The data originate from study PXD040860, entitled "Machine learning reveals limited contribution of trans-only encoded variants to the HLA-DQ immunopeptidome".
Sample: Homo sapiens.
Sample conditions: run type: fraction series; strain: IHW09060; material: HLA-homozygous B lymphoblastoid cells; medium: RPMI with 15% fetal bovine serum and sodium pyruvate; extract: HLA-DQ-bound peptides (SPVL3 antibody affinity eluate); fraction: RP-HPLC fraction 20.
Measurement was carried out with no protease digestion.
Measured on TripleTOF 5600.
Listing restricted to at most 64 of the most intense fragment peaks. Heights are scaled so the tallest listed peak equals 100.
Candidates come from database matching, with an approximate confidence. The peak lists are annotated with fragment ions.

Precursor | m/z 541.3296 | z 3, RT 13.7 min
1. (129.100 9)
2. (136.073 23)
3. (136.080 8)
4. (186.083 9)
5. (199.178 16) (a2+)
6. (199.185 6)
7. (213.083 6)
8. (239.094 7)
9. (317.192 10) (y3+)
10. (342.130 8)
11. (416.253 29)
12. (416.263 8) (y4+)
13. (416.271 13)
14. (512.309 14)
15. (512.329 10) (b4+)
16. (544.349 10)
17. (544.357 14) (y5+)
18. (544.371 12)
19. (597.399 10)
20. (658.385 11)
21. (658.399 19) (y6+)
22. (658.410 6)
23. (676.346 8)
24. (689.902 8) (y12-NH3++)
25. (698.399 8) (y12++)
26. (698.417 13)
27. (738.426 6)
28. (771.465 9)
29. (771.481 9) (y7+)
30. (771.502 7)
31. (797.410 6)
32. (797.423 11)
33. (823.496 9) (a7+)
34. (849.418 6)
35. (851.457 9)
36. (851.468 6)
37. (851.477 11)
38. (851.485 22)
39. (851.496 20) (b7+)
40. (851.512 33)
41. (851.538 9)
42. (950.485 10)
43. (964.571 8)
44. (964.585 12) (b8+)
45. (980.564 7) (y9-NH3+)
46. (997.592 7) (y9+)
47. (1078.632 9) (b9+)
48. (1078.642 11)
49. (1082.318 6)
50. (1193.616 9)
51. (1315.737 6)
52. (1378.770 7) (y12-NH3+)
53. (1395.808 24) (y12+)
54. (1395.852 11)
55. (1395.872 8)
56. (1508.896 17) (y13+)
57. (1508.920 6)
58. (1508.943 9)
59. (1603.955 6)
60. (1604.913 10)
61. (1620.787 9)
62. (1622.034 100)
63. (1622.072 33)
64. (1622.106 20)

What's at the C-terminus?
The residue is alanine (A).

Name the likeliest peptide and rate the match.
LIERIPELNKVARA
Reliability: very high, 99%
Lower-ranked matches: none

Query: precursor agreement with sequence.
Against the calculated m/z of 541.3298, the error is -0.3 ppm.

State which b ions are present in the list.
b4, b7, b8 and b9.

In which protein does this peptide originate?
Transferrin receptor protein 1 (TFRC, P02786), residues 576 to 589.